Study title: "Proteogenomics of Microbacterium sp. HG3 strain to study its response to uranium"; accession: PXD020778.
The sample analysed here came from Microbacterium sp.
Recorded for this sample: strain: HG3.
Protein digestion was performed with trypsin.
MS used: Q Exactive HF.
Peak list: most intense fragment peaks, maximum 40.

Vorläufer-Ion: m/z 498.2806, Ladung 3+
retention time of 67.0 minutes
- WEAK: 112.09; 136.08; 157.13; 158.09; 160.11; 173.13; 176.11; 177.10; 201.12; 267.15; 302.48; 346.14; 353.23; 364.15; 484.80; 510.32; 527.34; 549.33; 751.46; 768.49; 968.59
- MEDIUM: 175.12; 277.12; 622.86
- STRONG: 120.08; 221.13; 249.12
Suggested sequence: TFFESIGAIPVRR
How sure: secure, 99%
Other candidates: -
Modified residues: none; Bonds covered: 6 of 12
Peaks accounted for: imm(R-17) (112.09), imm(F) (120.08), y1-17 (158.09), int. SI-28 (173.13), y1 (175.12), int. SI (201.12), a2 (221.13), b2 (249.12), int. FE (277.12), int. FES-18 (346.14), int. PVR (353.23), int. FES (364.15), y9^2 (484.80), y4-17 (510.32), y4 (527.34), y10^2 (549.33), y11^2 (622.86), y7-17 (751.46), y7 (768.49), y9 (968.59)